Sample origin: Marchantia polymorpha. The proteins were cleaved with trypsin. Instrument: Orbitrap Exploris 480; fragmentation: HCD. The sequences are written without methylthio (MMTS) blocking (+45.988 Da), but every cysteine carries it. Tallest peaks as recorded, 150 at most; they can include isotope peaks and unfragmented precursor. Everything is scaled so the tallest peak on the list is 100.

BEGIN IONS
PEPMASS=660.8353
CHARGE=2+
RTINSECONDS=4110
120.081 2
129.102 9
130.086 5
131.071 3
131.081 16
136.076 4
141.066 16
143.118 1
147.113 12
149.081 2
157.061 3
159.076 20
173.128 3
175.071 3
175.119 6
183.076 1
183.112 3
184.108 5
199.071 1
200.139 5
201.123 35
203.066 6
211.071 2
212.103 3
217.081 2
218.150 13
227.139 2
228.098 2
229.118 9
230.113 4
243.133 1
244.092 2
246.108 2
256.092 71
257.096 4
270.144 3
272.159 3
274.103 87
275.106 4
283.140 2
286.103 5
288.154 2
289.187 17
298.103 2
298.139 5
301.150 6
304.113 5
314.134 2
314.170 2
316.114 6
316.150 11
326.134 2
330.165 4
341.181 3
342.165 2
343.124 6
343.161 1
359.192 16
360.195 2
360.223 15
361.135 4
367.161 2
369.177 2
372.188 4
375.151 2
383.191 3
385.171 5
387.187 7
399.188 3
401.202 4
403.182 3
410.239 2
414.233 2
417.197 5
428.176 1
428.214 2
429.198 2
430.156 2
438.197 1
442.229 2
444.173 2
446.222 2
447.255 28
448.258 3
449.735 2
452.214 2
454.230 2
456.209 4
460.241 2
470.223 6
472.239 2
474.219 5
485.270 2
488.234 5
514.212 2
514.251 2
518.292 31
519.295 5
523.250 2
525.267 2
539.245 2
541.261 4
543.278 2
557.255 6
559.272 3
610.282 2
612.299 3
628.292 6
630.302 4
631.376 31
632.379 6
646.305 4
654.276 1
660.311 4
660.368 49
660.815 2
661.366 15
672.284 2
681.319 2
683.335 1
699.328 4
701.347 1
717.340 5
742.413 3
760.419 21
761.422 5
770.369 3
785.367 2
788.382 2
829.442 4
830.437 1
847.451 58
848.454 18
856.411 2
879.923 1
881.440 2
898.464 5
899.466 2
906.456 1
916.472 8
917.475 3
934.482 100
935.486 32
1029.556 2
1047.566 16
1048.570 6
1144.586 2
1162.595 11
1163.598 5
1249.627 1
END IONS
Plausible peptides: {"ASDLSSELASAAAK": "99%"}
Mods: none | Elemental formula: C54H93N15O23 | Precursor mass error: -0.6 ppm | Intensity explained: 76% | Backbone bonds with an ion: 13 of 13 | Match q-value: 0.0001 | Precursor neutral mass: 1319.656 Da | Stretches of unproven order: none
Peak identities: 129.102 -> y1-H2O, 130.086 -> y1-NH3, 131.081 -> a2, 141.066 -> b2-H2O, 147.113 -> y1, 157.061 -> internal SS-H2O, 159.076 -> b2, 175.071 -> internal SS, 199.071 -> internal SE-H2O, 200.139 -> y2-H2O, 201.123 -> y2-NH3, 203.066 -> internal SD, 212.103 -> internal ASA-H2O, 217.081 -> internal SE, 218.150 -> y2, 229.118 -> internal DL, 230.113 -> internal ASA, 243.133 -> internal EL, 246.108 -> a3, 256.092 -> b3-H2O, 257.096 -> b3-H2O isotope, 270.144 -> internal LSS-H2O, 272.159 -> y3-NH3, 274.103 -> b3, 275.106 -> b3 isotope, 286.103 -> internal SSE-H2O, 288.154 -> internal LSS, 289.187 -> y3, 298.139 -> internal SDL-H2O, 301.150 -> internal ASAA, 304.113 -> internal SSE, 314.170 -> internal ELA, 316.150 -> internal SDL, 330.165 -> internal SEL, 359.192 -> a4, 360.195 -> a4 isotope, 360.223 -> y4, 369.177 -> b4-H2O, 387.187 -> b4, 401.202 -> internal SELA, 403.182 -> internal SDLS, 417.197 -> internal LSSE, 446.222 -> a5, 447.255 -> y5, 448.258 -> y5 isotope, 456.209 -> b5-H2O, 474.219 -> b5, 518.292 -> y6, 519.295 -> y6 isotope, 631.376 -> y7, 632.379 -> y7 isotope, 672.284 -> b7-H2O, 742.413 -> y8-H2O, 760.419 -> y8, 761.422 -> y8 isotope, 785.367 -> b8-H2O, 829.442 -> y9-H2O, 847.451 -> y9, 848.454 -> y9 isotope, 856.411 -> b9-H2O, 916.472 -> y10-H2O, 917.475 -> y10-H2O isotope, 934.482 -> y10, 935.486 -> y10 isotope, 1029.556 -> y11-H2O, 1047.566 -> y11, 1048.570 -> y11 isotope, 1144.586 -> y12-H2O, 1162.595 -> y12, 1163.598 -> y12 isotope, 1249.627 -> y13